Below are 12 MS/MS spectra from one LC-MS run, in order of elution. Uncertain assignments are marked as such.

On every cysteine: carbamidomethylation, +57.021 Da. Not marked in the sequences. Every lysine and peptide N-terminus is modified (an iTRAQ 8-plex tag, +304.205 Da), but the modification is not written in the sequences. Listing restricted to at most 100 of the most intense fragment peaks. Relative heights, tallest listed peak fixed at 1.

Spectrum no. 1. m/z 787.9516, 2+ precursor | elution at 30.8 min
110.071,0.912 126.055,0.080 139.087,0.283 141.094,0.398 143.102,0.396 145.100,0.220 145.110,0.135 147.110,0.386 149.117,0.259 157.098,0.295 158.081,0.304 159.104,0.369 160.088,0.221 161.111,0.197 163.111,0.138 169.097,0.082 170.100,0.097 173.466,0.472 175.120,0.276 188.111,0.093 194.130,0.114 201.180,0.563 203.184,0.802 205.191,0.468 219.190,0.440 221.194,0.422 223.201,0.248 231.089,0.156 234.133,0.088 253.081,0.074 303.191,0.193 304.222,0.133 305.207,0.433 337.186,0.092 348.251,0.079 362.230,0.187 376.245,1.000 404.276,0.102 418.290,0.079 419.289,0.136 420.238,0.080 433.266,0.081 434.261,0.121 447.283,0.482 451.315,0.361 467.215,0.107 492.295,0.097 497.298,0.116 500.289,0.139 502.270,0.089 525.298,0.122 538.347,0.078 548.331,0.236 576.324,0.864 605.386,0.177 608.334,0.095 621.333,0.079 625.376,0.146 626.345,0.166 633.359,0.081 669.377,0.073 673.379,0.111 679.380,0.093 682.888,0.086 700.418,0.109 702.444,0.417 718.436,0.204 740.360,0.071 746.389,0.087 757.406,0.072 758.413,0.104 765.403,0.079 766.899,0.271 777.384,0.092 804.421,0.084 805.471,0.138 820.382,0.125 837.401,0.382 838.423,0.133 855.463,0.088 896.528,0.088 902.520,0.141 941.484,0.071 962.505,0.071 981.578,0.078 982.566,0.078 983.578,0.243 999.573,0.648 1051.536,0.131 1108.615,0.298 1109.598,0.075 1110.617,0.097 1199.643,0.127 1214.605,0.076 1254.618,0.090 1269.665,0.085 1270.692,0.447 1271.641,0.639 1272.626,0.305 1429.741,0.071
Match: AAEPPSP(ox)PGK
Match confidence: 60%
Other contenders: AAEPPSPP(ox)GK - 10%; anything else - 30%
Same sequence; the site is what is uncertain.
Measured neutral mass: 1573.889 Da
Labelled peaks, taking the likeliest candidate: b1+ at 376.245 | b3+ at 576.324 | y7+ at 999.573 | b2+ at 447.283 | y1+ at 451.315 | a3+ at 548.331 | y4+ at 718.436 | y3+ at 605.386 | y6+ at 902.520 | y7++ at 500.289 | y5+ at 805.471 | a2+ at 419.289 | y9+ at 1199.643 | b4+ at 673.379 | a1+ at 348.251

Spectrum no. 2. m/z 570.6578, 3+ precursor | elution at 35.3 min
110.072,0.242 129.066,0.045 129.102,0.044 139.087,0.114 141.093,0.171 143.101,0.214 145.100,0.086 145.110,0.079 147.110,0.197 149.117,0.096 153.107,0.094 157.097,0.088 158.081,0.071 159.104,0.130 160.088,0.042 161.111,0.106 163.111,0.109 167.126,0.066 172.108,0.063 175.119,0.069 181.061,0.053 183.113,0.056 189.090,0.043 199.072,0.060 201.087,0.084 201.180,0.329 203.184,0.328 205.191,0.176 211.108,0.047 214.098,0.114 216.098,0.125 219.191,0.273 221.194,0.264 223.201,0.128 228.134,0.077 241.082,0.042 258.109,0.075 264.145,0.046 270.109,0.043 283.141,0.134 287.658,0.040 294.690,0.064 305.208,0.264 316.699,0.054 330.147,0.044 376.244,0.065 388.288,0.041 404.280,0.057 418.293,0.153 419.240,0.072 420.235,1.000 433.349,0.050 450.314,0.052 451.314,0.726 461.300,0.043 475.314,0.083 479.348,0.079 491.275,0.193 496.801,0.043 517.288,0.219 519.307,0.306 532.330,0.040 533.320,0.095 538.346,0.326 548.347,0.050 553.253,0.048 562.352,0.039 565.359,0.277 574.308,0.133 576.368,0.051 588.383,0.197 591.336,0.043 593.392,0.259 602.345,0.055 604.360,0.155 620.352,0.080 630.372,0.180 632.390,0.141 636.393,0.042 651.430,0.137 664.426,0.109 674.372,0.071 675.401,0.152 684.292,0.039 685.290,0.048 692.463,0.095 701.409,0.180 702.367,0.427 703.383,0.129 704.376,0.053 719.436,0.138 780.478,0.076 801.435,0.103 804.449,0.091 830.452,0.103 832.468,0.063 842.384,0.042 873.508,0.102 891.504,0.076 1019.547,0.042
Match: DPGQVQELSK picked at isotope +1
Match confidence: 98%
Backbone bonds with an ion: 9 of 9
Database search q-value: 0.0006
Measured neutral mass: 1708.952 Da (M+1 peak)
Labelled peaks: b1+ at 420.235 | y1+ at 451.314 | b4+ at 702.367 | y2+ at 538.346 | tag ion at 305.208 | b2+ at 517.288 | y3+ at 651.430 | b3+ at 574.308 | b5+ at 801.435 | y4+ at 780.478 | y5-NH3+ at 891.504 | a4+ at 674.372

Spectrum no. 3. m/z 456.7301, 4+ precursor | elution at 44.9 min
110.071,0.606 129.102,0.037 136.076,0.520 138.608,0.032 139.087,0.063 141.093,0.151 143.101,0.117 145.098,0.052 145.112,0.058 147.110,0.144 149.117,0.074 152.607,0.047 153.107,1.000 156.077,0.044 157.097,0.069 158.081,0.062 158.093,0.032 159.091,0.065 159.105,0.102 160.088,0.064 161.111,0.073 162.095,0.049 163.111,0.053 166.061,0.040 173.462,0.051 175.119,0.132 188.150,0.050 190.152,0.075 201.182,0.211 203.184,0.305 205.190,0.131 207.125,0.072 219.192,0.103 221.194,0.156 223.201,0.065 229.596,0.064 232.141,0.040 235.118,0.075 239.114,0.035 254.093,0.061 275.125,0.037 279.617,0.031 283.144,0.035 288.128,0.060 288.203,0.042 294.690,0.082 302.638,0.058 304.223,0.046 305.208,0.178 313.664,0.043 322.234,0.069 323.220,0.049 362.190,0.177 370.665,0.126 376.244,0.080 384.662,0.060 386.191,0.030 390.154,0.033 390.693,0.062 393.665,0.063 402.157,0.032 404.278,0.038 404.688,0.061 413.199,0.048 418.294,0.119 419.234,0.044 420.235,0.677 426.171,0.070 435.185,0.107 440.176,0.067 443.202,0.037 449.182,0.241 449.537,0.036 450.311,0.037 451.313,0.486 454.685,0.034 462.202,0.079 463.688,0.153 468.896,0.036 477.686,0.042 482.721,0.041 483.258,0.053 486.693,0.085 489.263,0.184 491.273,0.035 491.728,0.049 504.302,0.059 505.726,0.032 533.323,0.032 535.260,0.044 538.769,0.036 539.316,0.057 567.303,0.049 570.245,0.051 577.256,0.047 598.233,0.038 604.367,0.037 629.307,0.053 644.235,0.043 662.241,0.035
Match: unknown
Measured neutral mass: 1822.891 Da

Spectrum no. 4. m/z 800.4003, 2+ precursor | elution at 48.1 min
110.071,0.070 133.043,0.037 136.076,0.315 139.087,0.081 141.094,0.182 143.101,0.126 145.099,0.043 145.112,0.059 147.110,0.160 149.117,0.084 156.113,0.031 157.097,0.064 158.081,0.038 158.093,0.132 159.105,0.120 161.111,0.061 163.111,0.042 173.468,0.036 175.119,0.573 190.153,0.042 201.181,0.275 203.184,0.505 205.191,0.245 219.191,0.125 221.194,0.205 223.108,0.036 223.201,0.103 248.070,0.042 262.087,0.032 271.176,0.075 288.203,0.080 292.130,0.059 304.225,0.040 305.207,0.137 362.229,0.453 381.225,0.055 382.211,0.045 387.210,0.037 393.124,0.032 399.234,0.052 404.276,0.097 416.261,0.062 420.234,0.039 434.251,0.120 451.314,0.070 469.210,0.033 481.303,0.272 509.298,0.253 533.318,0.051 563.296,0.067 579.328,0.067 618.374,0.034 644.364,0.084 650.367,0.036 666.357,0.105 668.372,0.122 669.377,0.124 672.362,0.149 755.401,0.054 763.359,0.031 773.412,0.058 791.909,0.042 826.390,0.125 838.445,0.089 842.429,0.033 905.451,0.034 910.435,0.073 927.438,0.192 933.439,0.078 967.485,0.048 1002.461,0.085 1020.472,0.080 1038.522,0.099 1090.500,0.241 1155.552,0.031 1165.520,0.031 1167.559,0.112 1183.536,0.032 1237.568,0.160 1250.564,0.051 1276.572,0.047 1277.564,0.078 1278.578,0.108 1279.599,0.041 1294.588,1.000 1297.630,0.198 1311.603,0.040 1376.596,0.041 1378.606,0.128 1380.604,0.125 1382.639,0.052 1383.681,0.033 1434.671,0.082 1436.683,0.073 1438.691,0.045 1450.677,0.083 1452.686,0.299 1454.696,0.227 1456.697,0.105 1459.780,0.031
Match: GFYTCSYQLR picked at isotope +1
Match confidence: 99%
Backbone bonds with an ion: 9 of 9
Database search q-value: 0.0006
Measured neutral mass: 1598.786 Da (M+1 peak)
Labelled peaks: b8-NH3+ at 1294.588 | y1+ at 175.119 | b1+ at 362.229 | immonium Y at 136.076 | a2+ at 481.303 | b2+ at 509.298 | y8+ at 1090.500 | y7+ at 927.438 | y9+ at 1237.568 | b3+ at 672.362 | y1-NH3+ at 158.093 | y6+ at 826.390 | y5+ at 666.357 | b6-H2O+ at 1002.461 | a3+ at 644.364 | y2+ at 288.203 | b6+ at 1020.472 | b5+ at 933.439 | y2-NH3+ at 271.176 | y4+ at 579.328 | y3+ at 416.261 | internal-YQ at 292.130 | b4+ at 773.412 | b4-H2O+ at 755.401 | y3-NH3+ at 399.234 | internal-CS at 248.070 | b8+ at 1311.603 | immonium C(cam) at 133.043 | a5+ at 905.451 | internal-TC at 262.087 | b7+ at 1183.536 | b7-H2O+ at 1165.520

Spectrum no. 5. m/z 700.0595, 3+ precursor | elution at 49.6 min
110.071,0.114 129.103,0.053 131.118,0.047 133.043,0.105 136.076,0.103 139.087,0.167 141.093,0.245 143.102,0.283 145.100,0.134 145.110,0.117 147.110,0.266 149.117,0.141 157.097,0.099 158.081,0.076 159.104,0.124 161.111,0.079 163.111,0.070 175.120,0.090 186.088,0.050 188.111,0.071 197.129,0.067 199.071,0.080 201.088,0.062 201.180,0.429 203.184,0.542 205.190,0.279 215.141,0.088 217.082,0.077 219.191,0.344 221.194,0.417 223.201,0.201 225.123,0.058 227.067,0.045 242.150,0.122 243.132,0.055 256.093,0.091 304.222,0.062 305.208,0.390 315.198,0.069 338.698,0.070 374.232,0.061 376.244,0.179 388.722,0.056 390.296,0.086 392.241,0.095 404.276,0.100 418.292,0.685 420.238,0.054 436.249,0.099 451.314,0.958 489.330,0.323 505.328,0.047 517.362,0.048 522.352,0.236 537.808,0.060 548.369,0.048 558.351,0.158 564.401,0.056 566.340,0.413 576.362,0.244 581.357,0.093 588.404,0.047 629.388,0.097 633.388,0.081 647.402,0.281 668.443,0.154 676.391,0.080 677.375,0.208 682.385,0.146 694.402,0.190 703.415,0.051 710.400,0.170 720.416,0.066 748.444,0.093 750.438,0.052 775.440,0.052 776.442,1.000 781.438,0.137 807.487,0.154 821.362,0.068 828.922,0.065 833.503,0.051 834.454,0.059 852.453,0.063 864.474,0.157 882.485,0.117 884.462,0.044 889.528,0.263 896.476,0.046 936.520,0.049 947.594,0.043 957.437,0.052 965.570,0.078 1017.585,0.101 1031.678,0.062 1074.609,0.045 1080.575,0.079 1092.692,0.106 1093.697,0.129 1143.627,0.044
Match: LASAELQGSELQDK picked at isotope +1
Match confidence: 99%
Backbone bonds with an ion: 13 of 13
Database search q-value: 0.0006
Measured neutral mass: 2097.157 Da (M+1 peak)
Labelled peaks: b5+ at 776.442 | y1+ at 451.314 | b1+ at 418.292 | y2+ at 566.340 | b2+ at 489.330 | b4+ at 647.402 | b6+ at 889.528 | b3+ at 576.362 | y3-NH3+ at 677.375 | y3+ at 694.402 | b3-H2O+ at 558.351 | y4+ at 807.487 | b7+ at 1017.585 | b4-H2O+ at 629.388 | a5+ at 748.444 | a1+ at 390.296 | y3-H2O+ at 676.391 | y7+ at 1080.575 | y3-H2O++ at 338.698 | y5+ at 936.520 | a3+ at 548.369 | b8+ at 1074.609 | b9-H2O+ at 1143.627

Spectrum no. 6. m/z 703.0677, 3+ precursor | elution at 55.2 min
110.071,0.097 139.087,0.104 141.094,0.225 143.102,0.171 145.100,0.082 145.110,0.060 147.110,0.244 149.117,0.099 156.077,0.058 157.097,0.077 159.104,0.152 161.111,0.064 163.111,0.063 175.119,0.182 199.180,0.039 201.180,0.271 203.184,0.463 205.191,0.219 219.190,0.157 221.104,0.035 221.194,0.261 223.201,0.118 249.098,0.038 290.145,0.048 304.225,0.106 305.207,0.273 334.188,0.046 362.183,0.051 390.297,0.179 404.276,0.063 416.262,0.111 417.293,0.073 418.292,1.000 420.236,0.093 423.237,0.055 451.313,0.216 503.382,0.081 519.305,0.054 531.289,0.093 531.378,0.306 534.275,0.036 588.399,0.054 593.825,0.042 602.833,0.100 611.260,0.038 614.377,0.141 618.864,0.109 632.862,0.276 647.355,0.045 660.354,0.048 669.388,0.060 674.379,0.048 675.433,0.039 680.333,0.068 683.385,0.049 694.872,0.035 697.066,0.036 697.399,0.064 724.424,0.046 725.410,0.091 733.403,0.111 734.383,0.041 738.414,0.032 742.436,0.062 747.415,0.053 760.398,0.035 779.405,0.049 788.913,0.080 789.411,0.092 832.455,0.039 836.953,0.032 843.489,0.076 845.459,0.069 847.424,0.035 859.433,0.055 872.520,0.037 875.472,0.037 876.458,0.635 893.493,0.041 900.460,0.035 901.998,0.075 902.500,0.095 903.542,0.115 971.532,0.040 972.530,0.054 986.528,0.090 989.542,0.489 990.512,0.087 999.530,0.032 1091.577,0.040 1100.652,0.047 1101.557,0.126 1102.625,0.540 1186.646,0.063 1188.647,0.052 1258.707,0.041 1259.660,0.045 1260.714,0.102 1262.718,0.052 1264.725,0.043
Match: LLASIDID(-h2o)HTQYK
Match confidence: 30%
Other contenders: LLASID(-h2o)IDHTQYK - 30%; LLAS(-h2o)IDIDHTQYK - 25%
Same sequence; the site is what is uncertain.
Measured neutral mass: 2106.181 Da
Labelled peaks, taking the likeliest candidate: b1+ at 418.292 | b2+ at 531.378 | b9++ at 632.862 | y1+ at 451.313 | a1+ at 390.297 | y2+ at 614.377 | immonium H at 110.071 | y11++ M+1 at 789.411 | y3-NH3+ at 725.410 | a2+ at 503.382 | y11++ at 788.913 | y4+ at 843.489 | y12++ at 845.459 | prec-NH3+++ at 697.399 | y3+ at 742.436 | b11++ at 747.415 | b10++ at 683.385 | b10-H2O++ at 674.379 | y3-H2O+ at 724.424 | b9+ at 1264.725 | prec-H2O+++ at 697.066 | y12-NH3++ at 836.953 | b11-H2O++ at 738.414

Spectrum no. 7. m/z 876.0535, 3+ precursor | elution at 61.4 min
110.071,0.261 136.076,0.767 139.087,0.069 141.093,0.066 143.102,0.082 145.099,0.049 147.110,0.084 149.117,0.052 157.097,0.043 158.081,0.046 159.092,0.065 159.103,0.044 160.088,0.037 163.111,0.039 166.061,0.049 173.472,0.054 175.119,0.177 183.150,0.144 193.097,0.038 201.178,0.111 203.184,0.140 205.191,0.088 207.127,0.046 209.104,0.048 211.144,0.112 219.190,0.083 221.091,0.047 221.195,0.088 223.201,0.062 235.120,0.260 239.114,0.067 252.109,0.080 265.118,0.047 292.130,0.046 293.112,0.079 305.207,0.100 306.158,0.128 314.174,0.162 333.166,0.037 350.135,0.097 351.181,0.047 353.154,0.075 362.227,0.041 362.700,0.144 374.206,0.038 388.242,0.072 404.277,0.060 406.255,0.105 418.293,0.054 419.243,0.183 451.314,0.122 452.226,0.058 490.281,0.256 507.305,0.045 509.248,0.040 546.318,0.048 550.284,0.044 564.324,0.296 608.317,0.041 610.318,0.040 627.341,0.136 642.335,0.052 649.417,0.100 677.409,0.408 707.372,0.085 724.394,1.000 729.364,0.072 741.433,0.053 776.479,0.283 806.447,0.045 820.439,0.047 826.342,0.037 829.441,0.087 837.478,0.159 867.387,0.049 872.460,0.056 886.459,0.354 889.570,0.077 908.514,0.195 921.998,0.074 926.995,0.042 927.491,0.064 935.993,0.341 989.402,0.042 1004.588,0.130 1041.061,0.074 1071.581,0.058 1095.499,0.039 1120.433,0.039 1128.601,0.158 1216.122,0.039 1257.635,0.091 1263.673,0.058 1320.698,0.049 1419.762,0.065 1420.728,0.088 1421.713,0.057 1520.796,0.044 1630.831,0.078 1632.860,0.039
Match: unassigned
Measured neutral mass: 2625.139 Da

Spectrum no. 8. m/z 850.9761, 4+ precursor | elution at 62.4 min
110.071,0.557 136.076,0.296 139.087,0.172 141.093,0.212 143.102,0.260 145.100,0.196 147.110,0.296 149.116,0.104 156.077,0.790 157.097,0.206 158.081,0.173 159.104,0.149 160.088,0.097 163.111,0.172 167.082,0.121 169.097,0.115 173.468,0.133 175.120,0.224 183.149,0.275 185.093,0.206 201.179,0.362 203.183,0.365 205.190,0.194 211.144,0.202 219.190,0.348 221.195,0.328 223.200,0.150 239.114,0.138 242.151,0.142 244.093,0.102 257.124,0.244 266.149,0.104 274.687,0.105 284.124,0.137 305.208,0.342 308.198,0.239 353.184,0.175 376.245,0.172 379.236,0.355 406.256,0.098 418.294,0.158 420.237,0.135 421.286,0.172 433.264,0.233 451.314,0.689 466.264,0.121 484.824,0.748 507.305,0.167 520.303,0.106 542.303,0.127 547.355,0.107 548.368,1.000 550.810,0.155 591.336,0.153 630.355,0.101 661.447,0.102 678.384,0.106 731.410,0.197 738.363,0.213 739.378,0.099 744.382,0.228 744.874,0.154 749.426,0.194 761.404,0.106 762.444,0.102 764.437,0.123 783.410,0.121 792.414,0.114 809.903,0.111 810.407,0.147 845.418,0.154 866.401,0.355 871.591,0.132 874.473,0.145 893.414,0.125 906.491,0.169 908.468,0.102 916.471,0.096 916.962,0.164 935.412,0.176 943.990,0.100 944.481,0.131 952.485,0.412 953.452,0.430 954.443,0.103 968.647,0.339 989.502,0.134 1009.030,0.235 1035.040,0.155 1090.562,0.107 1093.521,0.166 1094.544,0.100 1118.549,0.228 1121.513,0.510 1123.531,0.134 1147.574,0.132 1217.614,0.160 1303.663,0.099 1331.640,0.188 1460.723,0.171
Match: AGSACDSPAPIPSVSPPLAPSPAPPLLPK picked at isotope +1
Match confidence: 90%
Backbone bonds with an ion: 12 of 28
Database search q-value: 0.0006
Measured neutral mass: 3399.875 Da (M+1 peak)
Labelled peaks: y2+ at 548.368 | y6++ at 484.824 | y1+ at 451.314 | b9+ at 1121.513 | b6+ at 866.401 | y6+ at 968.647 | b2+ at 433.264 | b11+ at 1331.640 | b7-H2O+ at 935.412 | b1+ at 376.245 | a9+ at 1093.521 | b4+ at 591.336 | y5+ at 871.591 | internal-PLAPS at 466.264 | b3+ at 520.303 | y2++ at 274.687 | internal-PAP at 266.149 | y3+ at 661.447

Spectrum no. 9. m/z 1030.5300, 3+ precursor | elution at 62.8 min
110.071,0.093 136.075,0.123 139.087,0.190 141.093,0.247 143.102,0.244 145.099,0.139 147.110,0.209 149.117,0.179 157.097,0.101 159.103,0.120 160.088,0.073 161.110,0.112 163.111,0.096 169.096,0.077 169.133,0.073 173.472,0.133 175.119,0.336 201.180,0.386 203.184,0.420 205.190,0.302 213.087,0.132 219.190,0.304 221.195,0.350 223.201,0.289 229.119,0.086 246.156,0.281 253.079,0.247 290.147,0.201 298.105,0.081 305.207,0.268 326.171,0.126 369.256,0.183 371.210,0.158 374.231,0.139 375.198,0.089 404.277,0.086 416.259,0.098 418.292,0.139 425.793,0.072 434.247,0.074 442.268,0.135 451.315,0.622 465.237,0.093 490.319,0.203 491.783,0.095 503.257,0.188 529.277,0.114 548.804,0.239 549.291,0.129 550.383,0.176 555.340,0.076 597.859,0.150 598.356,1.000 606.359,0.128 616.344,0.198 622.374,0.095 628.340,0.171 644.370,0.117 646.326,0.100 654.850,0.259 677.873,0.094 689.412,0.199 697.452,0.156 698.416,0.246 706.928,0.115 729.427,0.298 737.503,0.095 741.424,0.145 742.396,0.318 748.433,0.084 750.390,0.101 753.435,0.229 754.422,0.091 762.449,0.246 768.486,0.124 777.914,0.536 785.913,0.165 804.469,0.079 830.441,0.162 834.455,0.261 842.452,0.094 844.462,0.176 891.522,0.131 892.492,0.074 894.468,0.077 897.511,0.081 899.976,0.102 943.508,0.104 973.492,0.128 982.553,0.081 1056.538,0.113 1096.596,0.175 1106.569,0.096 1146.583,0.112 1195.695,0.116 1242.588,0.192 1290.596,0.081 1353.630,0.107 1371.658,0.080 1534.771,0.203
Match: KLETDISQM(ox)QGEMEDILQEAR picked at isotope +1
Match confidence: 95%
Backbone bonds with an ion: 14 of 20
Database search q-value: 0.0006
Measured neutral mass: 3088.568 Da (M+1 peak)
Labelled peaks: b5++ at 598.356 | y1+ at 175.119 | y6+ at 729.427 | y2+ at 246.156 | b8++ at 762.449 | b7++ at 698.416 | b8-H2O++ at 753.435 | b3++ at 490.319 | b7-H2O++ at 689.412 | y5+ at 616.344 | y4+ at 503.257 | b1++ at 369.256 | y7+ at 844.462 | y8+ at 973.492 | b5+ at 1195.695 | b1+ at 737.503 | y3+ at 375.198 | y11+ at 1290.596

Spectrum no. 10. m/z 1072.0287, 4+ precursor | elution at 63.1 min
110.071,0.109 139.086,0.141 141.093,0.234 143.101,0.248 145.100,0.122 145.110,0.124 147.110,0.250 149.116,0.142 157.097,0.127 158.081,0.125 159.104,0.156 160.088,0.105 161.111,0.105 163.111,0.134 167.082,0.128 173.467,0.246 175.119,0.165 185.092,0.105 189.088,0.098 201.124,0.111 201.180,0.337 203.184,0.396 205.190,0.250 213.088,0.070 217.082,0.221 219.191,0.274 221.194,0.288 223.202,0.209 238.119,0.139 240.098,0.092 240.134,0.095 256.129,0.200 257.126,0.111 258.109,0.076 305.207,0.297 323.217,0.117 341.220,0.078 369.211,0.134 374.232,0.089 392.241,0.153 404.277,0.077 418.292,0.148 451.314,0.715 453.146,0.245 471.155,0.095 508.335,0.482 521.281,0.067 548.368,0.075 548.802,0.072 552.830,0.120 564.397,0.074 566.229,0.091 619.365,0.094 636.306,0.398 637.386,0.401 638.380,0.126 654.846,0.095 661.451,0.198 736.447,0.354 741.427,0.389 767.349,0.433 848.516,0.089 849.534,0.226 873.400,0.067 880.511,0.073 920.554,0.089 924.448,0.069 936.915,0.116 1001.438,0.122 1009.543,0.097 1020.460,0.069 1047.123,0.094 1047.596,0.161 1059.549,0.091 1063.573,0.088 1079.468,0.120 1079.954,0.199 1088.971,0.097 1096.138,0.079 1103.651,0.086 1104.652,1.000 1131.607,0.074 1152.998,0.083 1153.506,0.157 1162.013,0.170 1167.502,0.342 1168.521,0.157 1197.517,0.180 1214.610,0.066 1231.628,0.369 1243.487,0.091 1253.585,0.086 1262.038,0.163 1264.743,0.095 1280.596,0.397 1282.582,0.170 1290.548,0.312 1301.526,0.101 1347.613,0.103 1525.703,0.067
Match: SEDMPSSEIPNDHEESSFAEGLSEASLPSALVEGK picked at isotope +1
Match confidence: 90%
Backbone bonds with an ion: 19 of 34
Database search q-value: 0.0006
Measured neutral mass: 4284.086 Da (M+1 peak)
Labelled peaks: y8+ at 1104.652 | y1+ at 451.314 | y2+ at 508.335 | b4+ at 767.349 | y3+ at 637.386 | b3+ at 636.306 | b9+ at 1280.596 | y4+ at 736.447 | b8+ at 1167.502 | b21++ at 1290.548 | y5+ at 849.534 | internal-SE at 217.082 | internal-PSA at 256.129 | b17-NH3++ at 1079.954 | b19++ at 1197.517 | b18++ at 1162.013 | b20++ at 1262.038 | b18-NH3++ at 1153.506 | b1+ at 392.241 | internal-PSA-H2O at 238.119 | internal-ASLP at 369.211 | internal-PS-H2O at 167.082 | internal-PS-CO at 157.097 | b15++ at 1001.438 | b17-H2O++ at 1079.468 | y8++ at 552.830 | b14++ at 936.915 | internal-LS at 201.124 | immonium H at 110.071 | internal-PS at 185.092 | internal-SE-CO at 189.088 | y3-H2O+ at 619.365 | internal-AEG-H2O at 240.098 | y6+ at 920.554 | b18-H2O++ at 1152.998 | internal-AEG at 258.109 | b7-H2O+ at 1020.460 | b2+ at 521.281

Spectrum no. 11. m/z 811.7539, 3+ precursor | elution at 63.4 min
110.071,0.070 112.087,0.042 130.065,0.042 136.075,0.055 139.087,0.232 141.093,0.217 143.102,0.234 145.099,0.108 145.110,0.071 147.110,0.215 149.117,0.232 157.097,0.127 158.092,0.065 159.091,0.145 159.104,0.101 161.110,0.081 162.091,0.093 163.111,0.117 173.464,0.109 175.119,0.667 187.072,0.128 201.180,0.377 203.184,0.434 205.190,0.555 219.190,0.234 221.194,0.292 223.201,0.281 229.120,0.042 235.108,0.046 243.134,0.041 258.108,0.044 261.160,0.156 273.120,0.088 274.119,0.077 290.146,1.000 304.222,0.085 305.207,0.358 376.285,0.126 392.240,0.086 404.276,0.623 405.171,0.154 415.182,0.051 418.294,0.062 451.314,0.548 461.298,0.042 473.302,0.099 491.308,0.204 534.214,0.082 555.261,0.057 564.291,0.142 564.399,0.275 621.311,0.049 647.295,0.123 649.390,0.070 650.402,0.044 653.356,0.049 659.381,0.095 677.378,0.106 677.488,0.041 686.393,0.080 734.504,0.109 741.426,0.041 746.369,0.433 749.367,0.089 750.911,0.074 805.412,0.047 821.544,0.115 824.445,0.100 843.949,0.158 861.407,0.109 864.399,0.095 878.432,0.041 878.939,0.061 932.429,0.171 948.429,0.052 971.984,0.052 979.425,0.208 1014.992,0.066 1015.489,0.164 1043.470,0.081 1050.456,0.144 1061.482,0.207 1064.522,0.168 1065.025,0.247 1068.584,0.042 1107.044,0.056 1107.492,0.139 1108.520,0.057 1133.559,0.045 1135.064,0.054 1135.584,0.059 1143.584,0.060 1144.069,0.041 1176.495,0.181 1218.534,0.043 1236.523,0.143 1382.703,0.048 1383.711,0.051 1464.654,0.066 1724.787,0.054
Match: VSWFKDEADVLEDDR picked at isotope +1
Match confidence: 99%
Backbone bonds with an ion: 14 of 14
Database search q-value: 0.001
Measured neutral mass: 2432.240 Da (M+1 peak)
Labelled peaks: y2+ at 290.146 | y1+ at 175.119 | b1+ at 404.276 | y6+ at 746.369 | y9+ at 1061.482 | b2+ at 491.308 | y10+ at 1176.495 | y8+ at 932.429 | y14++ M+1 at 1015.489 | b9++ at 843.949 | y3+ at 405.171 | immonium W at 159.091 | a1+ at 376.285 | y5+ at 647.295 | y7+ at 861.407 | internal-KDE at 677.378 | b4+ at 824.445 | b2-H2O+ at 473.302 | b3-H2O+ at 659.381 | y2-NH3+ at 273.120 | y4+ at 534.214 | y9-H2O+ at 1043.470 | b6++ at 686.393 | b7++ at 750.911 | a3+ at 649.390 | y14++ at 1014.992 | y1-NH3+ at 158.092 | y12++ M+1 at 878.939 | internal-EADV at 415.182 | prec-H2O+++ at 805.412 | immonium R-NH3 at 112.087 | y12++ at 878.432

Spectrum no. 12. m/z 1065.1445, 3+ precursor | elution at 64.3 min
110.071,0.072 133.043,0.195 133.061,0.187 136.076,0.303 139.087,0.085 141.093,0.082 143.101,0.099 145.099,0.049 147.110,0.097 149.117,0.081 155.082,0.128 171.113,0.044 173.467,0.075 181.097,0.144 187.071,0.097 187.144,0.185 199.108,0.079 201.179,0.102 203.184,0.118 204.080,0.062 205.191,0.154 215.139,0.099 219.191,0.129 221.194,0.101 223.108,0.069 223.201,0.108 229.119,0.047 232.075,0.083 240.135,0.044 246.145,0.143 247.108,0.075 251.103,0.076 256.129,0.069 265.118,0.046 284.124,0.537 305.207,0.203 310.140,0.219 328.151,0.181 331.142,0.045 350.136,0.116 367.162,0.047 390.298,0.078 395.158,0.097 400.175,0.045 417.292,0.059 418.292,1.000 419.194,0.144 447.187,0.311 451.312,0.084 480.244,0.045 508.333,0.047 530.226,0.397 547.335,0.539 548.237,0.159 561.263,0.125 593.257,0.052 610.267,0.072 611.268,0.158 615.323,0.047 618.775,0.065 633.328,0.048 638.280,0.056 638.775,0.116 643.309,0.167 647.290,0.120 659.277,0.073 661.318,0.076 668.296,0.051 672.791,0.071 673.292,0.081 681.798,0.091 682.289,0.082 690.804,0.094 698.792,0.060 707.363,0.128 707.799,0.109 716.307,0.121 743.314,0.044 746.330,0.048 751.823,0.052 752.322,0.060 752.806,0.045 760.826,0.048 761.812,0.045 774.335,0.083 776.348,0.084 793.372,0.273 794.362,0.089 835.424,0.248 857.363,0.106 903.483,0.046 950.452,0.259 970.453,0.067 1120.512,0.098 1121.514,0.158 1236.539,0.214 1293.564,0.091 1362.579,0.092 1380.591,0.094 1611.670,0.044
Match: IECQDNGDGSCAVSYLPTEPGEYTIN
Match confidence: 99%
Precursor error: -1.7 ppm
Backbone bonds with an ion: 14 of 25
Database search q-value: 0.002
Measured neutral mass: 3192.412 Da
Labelled peaks: b1+ at 418.292 | b2+ at 547.335 | internal-EPG at 284.124 | internal-PGEY at 447.187 | immonium Y at 136.076 | y7+ at 793.372 | b5+ at 950.452 | b4+ at 835.424 | internal-PTE-H2O at 310.140 | b8+ at 1236.539 | immonium C(cam) at 133.043 | y1+ at 133.061 | internal-PTE at 328.151 | b7+ at 1121.514 | internal-PTEPGE at 611.268 | y2+ at 246.145 | b3+ at 707.363 | internal-GEY at 350.136 | y10+ at 1120.512 | b10+ at 1380.591 | b10-H2O+ at 1362.579 | b9+ at 1293.564 | y7-NH3+ at 776.348 | a1+ at 390.298 | internal-PGEYTI at 661.318 | y2-NH3+ at 229.119 | internal-CAV at 331.142 | b12+ at 1611.670

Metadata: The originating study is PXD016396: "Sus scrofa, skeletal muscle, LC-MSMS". Species sampled: Sus scrofa domesticus. Experimental condition: run type: fraction series; strain: Duroc x Landrace x Large White crossbred; material: longissimus dorsi skeletal muscle; multiplexed diets: control (1.31% lysine), lysine deficiency (0.83% lysine), lysine rescue, pooled reference; fraction: 8. The peptides come from proteins digested with trypsin. Mass spectrometer Orbitrap Fusion, fragmentation HCD.